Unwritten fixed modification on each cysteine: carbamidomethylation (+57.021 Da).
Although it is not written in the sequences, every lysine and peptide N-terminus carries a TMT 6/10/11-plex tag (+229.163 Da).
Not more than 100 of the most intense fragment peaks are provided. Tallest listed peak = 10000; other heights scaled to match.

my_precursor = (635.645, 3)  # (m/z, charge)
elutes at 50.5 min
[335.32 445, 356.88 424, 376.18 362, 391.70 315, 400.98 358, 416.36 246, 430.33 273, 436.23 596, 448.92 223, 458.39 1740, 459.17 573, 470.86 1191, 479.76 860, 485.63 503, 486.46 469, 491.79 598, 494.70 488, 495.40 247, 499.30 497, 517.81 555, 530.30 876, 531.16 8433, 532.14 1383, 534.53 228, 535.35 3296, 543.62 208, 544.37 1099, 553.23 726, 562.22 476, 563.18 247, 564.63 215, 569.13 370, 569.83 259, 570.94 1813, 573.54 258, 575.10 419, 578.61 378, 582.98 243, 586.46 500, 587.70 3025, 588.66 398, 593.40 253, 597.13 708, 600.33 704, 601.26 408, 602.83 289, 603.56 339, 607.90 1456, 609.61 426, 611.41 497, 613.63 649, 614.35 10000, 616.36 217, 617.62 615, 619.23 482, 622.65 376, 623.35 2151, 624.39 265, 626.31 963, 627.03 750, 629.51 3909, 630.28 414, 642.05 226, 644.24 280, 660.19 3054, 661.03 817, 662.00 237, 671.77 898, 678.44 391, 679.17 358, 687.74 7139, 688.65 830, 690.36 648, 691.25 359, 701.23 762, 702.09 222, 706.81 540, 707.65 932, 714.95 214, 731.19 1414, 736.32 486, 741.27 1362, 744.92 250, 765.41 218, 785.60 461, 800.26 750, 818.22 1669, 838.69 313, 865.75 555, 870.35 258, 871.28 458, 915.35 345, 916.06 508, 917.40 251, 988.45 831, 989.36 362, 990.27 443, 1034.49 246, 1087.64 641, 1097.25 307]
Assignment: SAPDTVASESAEPVCR - 99%
Modifications: only the fixed ones
Theoretical neutral mass: 1903.9148 Da
Bond coverage: 8 of 15
Source protein: Ubiquitin carboxyl-terminal hydrolase 16 (Usp16, Q99LG0)
Position in protein: 10-25
Species: Mus musculus
Order not shown by the fragments: S1-D4, V6-A7, P13-R16
Ions assigned: [(531.16, "y4"), (660.19, "y5"), (731.19, "y6"), (818.22, "y7"), (1034.49, "y9"), (600.33, "b4"), (701.23, "b5"), (871.28, "b7"), (479.76, "b8++"), (587.70, "b10++"), (623.35, "b11++"), (687.74, "b12++"), (470.86, "b8-H2O++"), (535.35, "b9-H2O++"), (614.35, "b11-H2O++"), (544.37, "b9++ or y10-H2O++"), (629.51, "prec-H2O+++"), (532.14, "y4 isotope"), (661.03, "y5 isotope"), (702.09, "b5 isotope")]

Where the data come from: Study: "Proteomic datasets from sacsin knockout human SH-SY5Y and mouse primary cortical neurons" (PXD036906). Taxon: Mus musculus. Protease for the digest: trypsin. The data were collected using CID fragmentation. MS2 resolution: low (0.5 m/z tolerance).